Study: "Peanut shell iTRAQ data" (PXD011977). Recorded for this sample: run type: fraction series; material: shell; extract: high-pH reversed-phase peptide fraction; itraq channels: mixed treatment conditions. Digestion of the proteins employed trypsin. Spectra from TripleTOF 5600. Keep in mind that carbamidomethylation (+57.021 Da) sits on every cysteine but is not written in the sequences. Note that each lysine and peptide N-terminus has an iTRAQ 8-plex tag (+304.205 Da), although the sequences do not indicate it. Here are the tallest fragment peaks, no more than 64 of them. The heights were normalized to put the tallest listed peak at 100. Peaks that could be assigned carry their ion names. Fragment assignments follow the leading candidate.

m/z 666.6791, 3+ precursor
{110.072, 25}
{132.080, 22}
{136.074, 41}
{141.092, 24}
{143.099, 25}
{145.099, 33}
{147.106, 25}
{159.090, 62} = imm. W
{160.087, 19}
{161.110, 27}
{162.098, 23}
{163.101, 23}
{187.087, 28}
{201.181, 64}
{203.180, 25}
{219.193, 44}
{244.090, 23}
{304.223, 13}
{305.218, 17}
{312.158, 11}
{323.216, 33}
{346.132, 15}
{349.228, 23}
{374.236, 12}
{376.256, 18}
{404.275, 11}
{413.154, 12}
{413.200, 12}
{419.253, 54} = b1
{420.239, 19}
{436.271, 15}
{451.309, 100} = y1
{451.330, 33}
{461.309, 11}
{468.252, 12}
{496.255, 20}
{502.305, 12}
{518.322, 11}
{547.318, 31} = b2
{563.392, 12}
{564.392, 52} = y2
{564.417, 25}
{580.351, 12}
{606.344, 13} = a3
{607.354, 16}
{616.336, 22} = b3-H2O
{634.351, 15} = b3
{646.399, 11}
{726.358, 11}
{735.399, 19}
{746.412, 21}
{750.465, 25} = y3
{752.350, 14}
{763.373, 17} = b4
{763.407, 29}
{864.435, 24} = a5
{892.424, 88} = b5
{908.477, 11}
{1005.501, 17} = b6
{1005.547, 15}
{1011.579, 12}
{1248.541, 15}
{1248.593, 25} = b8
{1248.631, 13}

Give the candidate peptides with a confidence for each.
NQSEELNEWIK (secure)

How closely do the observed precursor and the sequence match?
Referenced to the computed m/z of 666.6966, the error is -26.2 ppm.

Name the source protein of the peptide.
Glycosyltransferase (Ahy_A06g029067, A0A445CSC6), residues 325 to 335; the same sequence is also encoded elsewhere (other genes: 1).

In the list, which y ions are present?
y1, y2 and y3.

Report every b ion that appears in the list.
b1, b2, b3, b4, b5, b6 and b8.